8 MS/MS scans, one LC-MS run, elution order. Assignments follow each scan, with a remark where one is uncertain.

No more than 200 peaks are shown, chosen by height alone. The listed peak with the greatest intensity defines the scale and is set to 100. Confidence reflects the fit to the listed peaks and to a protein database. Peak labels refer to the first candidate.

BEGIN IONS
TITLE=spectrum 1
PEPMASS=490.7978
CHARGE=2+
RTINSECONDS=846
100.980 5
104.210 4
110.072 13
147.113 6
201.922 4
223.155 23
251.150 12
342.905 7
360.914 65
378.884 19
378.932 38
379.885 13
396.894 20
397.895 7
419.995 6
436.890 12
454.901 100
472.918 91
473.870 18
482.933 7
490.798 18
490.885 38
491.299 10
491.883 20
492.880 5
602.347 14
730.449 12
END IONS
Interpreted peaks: 110.07 (imm. H); 147.11 (y1); 223.16 (a2); 251.15 (b2); 490.80 (prec²⁺); 491.30 (prec²⁺ 13C); 602.35 (y6); 730.45 (y7)
Matches:
1. HIKPGISTK | 90%
Bonds covered: 3 of 8

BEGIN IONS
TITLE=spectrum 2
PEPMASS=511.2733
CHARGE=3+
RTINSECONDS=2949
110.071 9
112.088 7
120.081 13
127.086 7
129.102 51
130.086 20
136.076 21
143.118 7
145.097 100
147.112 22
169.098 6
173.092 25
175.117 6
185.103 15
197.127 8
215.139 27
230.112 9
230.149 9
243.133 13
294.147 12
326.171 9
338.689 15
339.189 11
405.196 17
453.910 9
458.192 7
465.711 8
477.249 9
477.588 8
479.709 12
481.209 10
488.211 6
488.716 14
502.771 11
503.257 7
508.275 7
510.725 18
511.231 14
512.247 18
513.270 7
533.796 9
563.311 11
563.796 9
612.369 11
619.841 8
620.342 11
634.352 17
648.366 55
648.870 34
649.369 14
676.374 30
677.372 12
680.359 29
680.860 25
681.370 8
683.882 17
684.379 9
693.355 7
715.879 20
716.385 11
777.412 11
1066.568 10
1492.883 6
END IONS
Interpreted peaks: 110.07 (imm. H); 112.09 (imm. R-NH3); 120.08 (imm. F); 129.10 (y1-H2O); 130.09 (y1-NH3); 145.10 (a2); 147.11 (y1); 173.09 (b2); 230.11 (b3); 230.15 (y2-CH4SO); 294.15 (y2); 453.91 (y11³⁺); 477.59 (y12³⁺); 619.84 (b11²⁺); 620.34 (b11²⁺ 13C); 648.37 (y11-CH4SO²⁺); 648.87 (y11-CH4SO²⁺ 13C); 649.37 (y11-CH4SO²⁺ 13C2); 680.36 (y11²⁺); 680.86 (y11²⁺ 13C); 683.88 (y12-CH4SO²⁺); 684.38 (y12-CH4SO²⁺ 13C); 693.36 (b12²⁺); 715.88 (y12²⁺); 716.39 (y12²⁺ 13C)
Matches:
1. TAGLNHRDLFLM(ox)K | 90%
Bonds covered: 5 of 12

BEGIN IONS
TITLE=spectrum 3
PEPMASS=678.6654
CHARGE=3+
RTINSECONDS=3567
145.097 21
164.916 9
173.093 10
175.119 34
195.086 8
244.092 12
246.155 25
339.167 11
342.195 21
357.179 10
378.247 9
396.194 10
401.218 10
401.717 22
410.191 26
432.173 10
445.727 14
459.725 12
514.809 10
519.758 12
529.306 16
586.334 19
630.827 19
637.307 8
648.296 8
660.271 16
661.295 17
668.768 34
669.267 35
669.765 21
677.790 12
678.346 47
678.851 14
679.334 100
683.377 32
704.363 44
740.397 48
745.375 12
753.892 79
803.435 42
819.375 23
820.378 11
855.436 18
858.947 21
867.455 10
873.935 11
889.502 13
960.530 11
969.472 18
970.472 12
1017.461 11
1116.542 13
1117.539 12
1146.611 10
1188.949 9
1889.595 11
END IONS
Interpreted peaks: 145.10 (a2); 173.09 (b2); 175.12 (y1); 339.17 (int(PGPS)); 342.20 (y7²⁺); 410.19 (b8²⁺); 459.73 (b9²⁺); 529.31 (y5); 586.33 (y6); 683.38 (y7); 740.40 (y8); 819.38 (b8); 820.38 (b8 13C); 855.44 (y9); 873.94 (y17²⁺); 969.47 (y10); 970.47 (y10 13C); 1116.54 (y11); 1117.54 (y11 13C)
Matches:
1. TADSHLGHVFNDGPGPSGLR | 99%
Bonds covered: 11 of 19

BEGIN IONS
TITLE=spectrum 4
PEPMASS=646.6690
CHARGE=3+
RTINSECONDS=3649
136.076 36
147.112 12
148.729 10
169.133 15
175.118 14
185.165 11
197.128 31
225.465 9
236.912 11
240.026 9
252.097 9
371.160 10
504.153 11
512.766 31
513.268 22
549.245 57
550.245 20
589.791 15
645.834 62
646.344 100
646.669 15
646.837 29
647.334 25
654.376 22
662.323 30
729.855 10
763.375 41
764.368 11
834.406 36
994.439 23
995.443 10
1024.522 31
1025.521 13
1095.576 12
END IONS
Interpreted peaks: 136.08 (imm. Y); 169.13 (int(VP-CO)); 175.12 (y1); 197.13 (int(VP)); 549.25 (y5); 550.25 (y5 13C); 646.67 (prec³⁺); 662.32 (y6); 763.38 (y7); 834.41 (y8); 994.44 (y9); 995.44 (y9 13C)
Matches:
1. KKGVPVTYAC(cam)ATLGEMGR | 90%
Bonds covered: 6 of 17

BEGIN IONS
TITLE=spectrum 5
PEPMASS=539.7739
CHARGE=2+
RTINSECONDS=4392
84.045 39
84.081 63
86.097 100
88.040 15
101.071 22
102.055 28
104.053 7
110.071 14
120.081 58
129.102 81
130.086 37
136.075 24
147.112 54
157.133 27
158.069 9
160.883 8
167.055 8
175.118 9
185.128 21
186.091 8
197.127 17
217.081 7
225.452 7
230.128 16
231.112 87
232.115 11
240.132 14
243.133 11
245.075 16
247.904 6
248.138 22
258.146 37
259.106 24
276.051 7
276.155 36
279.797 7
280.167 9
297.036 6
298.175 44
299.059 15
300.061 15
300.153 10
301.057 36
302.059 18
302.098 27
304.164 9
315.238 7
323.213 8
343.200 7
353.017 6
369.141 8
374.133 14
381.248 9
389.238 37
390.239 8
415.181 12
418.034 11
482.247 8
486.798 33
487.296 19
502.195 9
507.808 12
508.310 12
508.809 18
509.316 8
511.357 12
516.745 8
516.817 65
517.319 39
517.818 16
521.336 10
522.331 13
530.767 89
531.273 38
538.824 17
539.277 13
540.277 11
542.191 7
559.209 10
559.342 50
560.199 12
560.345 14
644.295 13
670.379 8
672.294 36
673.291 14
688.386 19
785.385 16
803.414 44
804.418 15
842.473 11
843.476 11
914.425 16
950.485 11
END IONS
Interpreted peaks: 84.05 (imm. E-H2O); 84.08 (imm. K-NH3); 86.10 (imm. L/I); 88.04 (imm. D); 101.07 (a1); 102.06 (imm. E); 120.08 (imm. F); 129.10 (y1-H2O); 130.09 (y1-NH3); 147.11 (y1); 217.08 (int(DE-CO)); 243.13 (int(LE)); 245.08 (int(DE)); 248.14 (a2); 258.15 (y2-H2O); 259.11 (b2-NH3); 276.16 (y2); 300.15 (int(EGL)); 302.10 (int(DEG)); 374.13 (b3-NH3); 389.24 (y3); 390.24 (y3 13C); 415.18 (int(DEGL)); 502.20 (b4-H2O); 530.77 (prec-H2O²⁺); 531.27 (prec-H2O²⁺ 13C); 559.21 (b5-H2O); 559.34 (y5); 560.20 (b5-NH3); 560.35 (y5 13C); 670.38 (y6-H2O); 672.29 (b6-H2O); 688.39 (y6); 785.39 (b7-H2O); 803.41 (y7); 804.42 (y7 13C); 914.43 (b8-H2O); 950.49 (y8)
Matches:
1. QFDEGLLEK | 99%
Bonds covered: 7 of 8

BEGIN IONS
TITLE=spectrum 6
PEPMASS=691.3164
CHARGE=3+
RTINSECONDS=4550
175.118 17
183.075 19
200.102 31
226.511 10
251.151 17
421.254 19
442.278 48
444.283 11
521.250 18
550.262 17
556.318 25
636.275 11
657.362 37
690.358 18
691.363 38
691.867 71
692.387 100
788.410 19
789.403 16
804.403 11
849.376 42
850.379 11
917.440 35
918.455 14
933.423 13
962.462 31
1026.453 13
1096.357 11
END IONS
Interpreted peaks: 175.12 (y1); 183.08 (b2-NH3); 200.10 (b2); 442.28 (y4); 556.32 (y5); 657.36 (y6); 788.41 (y7); 849.38 (y15-NH3²⁺); 917.44 (y8)
Matches:
1. AQASMM(ox)TM(ox)ASLEMTNPAVR | 30%
2. AQASM(ox)MTM(ox)ASLEMTNPAVR | 30%
3. AQASM(ox)M(ox)TMASLEMTNPAVR | 25%

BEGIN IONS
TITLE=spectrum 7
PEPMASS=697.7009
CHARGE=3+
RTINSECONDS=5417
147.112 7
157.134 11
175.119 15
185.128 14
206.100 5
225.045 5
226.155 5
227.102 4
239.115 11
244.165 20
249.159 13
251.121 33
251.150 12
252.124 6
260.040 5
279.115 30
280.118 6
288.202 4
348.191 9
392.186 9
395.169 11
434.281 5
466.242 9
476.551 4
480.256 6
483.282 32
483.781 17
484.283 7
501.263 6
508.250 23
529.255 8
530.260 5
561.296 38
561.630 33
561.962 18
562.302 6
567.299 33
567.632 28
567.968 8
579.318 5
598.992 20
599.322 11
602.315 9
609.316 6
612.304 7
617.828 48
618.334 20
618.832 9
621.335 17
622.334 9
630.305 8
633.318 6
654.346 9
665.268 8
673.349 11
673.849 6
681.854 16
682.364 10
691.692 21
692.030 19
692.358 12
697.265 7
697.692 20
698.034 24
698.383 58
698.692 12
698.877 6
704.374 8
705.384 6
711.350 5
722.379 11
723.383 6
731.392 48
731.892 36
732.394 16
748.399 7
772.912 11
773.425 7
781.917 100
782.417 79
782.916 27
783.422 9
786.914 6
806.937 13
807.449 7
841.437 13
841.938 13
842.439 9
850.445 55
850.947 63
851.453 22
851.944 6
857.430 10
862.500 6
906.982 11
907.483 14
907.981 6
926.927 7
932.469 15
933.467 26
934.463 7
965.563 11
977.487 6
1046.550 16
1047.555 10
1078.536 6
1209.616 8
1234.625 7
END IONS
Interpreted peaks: 175.12 (y1); 239.12 (int(HT)); 251.12 (a2); 251.15 (int(IH)); 252.12 (a2 13C); 279.12 (b2); 280.12 (b2 13C); 348.19 (int(SLF)); 466.24 (int(HTVQ)); 483.28 (y8²⁺); 483.78 (y8²⁺ 13C); 484.28 (y8²⁺ 13C2); 501.26 (a4); 529.26 (b4); 530.26 (b4 13C); 567.30 (y15³⁺); 567.63 (y15³⁺ 13C); 567.97 (y15³⁺ 13C2); 602.32 (a5); 609.32 (y11-NH3²⁺); 617.83 (y11²⁺); 618.33 (y11²⁺ 13C); 618.83 (y11²⁺ 13C2); 630.31 (b5); 673.35 (y12-NH3²⁺); 673.85 (y12-NH3²⁺ 13C); 681.85 (y12²⁺); 691.69 (prec-H2O³⁺); 692.03 (prec-H2O³⁺ 13C); 692.36 (prec-H2O³⁺ 13C2); 697.69 (prec³⁺); 722.38 (y13-H2O²⁺); 731.39 (y13²⁺); 731.89 (y13²⁺ 13C); 732.39 (y13²⁺ 13C2); 748.40 (y6-NH3); 772.91 (y14-H2O²⁺); 781.92 (y14²⁺); 782.42 (y14²⁺ 13C); 782.92 (y14²⁺ 13C2); 783.42 (y14²⁺ 13C3); 841.44 (y15-H2O²⁺); 841.94 (y15-H2O²⁺ 13C); 842.44 (y15-H2O²⁺ 13C2); 850.45 (y15²⁺); 850.95 (y15²⁺ 13C); 851.45 (y15²⁺ 13C2); 857.43 (b7); 906.98 (y16²⁺); 907.48 (y16²⁺ 13C); 907.98 (y16²⁺ 13C2)
Matches:
1. MFIHTVQPGDSLFSISRR | 90%
Bonds covered: 8 of 17

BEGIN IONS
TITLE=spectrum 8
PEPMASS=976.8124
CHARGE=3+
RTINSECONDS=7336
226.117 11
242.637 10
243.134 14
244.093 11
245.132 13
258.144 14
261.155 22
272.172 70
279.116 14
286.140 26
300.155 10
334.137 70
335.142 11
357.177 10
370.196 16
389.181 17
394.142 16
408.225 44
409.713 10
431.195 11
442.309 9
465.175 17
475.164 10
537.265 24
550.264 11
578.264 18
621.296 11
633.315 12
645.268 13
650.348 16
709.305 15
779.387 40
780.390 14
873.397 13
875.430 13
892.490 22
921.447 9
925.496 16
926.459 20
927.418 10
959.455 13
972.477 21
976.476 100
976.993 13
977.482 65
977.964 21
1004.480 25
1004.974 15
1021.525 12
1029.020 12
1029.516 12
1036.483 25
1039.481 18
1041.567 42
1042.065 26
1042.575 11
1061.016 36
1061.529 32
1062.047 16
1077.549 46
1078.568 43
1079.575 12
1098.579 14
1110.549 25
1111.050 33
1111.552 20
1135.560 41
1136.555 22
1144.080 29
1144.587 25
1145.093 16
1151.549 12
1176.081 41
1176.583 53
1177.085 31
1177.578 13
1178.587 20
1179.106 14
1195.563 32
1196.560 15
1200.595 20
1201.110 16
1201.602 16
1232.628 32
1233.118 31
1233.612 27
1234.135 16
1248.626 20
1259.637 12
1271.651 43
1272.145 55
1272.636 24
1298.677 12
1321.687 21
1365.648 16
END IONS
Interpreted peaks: 243.13 (int(EL)); 244.09 (int(NE)); 245.13 (int(ML)); 261.16 (y2); 279.12 (int(FM)); 334.14 (b3); 335.14 (b3 13C); 357.18 (int(ELN)); 394.14 (int(DFM)); 408.23 (y3); 465.18 (b4); 537.27 (y4); 550.26 (a5); 578.26 (b5); 633.32 (y5-NH3); 650.35 (y5); 709.31 (b6); 779.39 (y6); 780.39 (y6 13C); 892.49 (y7); 921.45 (b8); 1004.48 (y16²⁺); 1004.97 (y16²⁺ 13C); 1021.53 (y8); 1029.02 (y17-CH4SO²⁺); 1029.52 (y17-CH4SO²⁺ 13C); 1061.02 (y17²⁺); 1077.55 (b9); 1078.57 (y18-CH4SO²⁺); 1110.55 (y18²⁺); 1111.05 (y18²⁺ 13C); 1111.55 (y18²⁺ 13C2); 1135.56 (y9); 1136.56 (y9 13C); 1144.08 (y19-CH4SO²⁺); 1144.59 (y19-CH4SO²⁺ 13C); 1145.09 (y19-CH4SO²⁺ 13C2); 1176.08 (y19²⁺); 1176.58 (y19²⁺ 13C); 1177.09 (y19²⁺ 13C2); 1177.58 (y19²⁺ 13C3); 1232.63 (y20²⁺); 1248.63 (y10)
Matches:
1. ADFMLMVLRPTM(ox)EELNEIELEFNK | 99%
Bonds covered: 16 of 23

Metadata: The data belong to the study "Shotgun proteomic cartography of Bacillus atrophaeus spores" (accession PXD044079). Organism of origin: Bacillus atrophaeus ATCC 9372. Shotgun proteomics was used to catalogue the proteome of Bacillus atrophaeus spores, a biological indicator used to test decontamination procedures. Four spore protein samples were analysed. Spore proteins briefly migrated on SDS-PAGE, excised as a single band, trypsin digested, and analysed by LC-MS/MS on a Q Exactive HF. Experimental condition: strain: ATCC 9372; material: spores; extract: SDS-PAGE single band, trypsin digest. Proteins were cut into peptides with trypsin. Mass spectrometer: Q Exactive HF.